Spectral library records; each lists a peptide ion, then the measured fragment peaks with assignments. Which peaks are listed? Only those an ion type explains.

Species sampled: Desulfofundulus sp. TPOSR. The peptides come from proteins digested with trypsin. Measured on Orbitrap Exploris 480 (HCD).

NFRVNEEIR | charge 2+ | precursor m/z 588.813
102.055;20 Imm-E
120.081;100 Imm-F
175.119;39 y1
234.125;15 a2
288.204;88 y2
579.802;12 precursor-18^2
580.299;59 precursor-17^2
660.333;14 y5
759.410;29 y6
760.383;29 b6
889.418;99 b7
898.473;13 y7-17
1002.500;19 b8
Conf.: firm

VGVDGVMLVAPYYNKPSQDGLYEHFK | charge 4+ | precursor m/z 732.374
110.072;8 Imm-H
120.082;10 Imm-F
129.103;26 a2
136.076;23 Imm-Y
157.098;11 b2
217.138;9 int. ML-28
233.130;23 int. PY-28
245.133;8 int. ML
261.125;14 int. PY
272.126;13 int. GVD
294.183;10 y2
329.147;7 int. GVDG
400.224;8 a5
424.189;7 int. PYY
428.219;8 b5
431.242;14 y3
527.283;8 b6
538.229;7 int. PYYN
560.286;8 y4
658.326;33 b7
662.656;53 y16^3
666.331;19 int. PYYNK
686.341;9 y17^3
686.670;16 y17^3 M+1
723.355;17 y5
743.416;14 a8
753.396;11 b8-18
771.412;50 b8
854.909;9 y14-17^2
863.420;28 y14^2
870.473;9 b9
944.950;31 y15^2
984.967;12 y16-17^2
993.477;100 y16^2
1028.995;33 y17^2
1078.534;10 y18^2
1079.037;22 y18^2 M+1
1320.630;57 y11
Conf.: good

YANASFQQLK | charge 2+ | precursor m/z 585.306
101.072;4 Imm-Q
120.081;4 Imm-F
129.103;8 y1-18
130.087;4 y1-17
136.076;100 Imm-Y
147.114;9 y1
158.093;8 int. AN-28
186.088;10 int. AN
207.113;53 a2
235.109;28 b2
257.127;6 int. QQ
260.199;5 y2
349.153;17 b3
371.232;5 y3-17
388.258;6 y3
491.228;5 int. SFQQ
499.292;4 y4-17
516.322;7 y4
663.386;16 y5
750.417;41 y6
821.456;24 y7
918.467;9 y8-17
935.498;46 y8
989.513;6 y9-17
1006.534;18 y9
Conf.: firm

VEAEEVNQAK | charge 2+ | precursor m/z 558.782
102.056;9 Imm-E
129.103;12 y1-18
147.114;9 y1
201.089;6 int. EA
201.125;57 a2
218.152;5 y2
229.119;62 b2
300.156;7 b3
443.225;8 y4-17
460.257;25 y4
688.366;24 y6
817.409;26 y7
871.427;8 y8-17
888.448;100 y8
1017.489;22 y9
Conf.: firm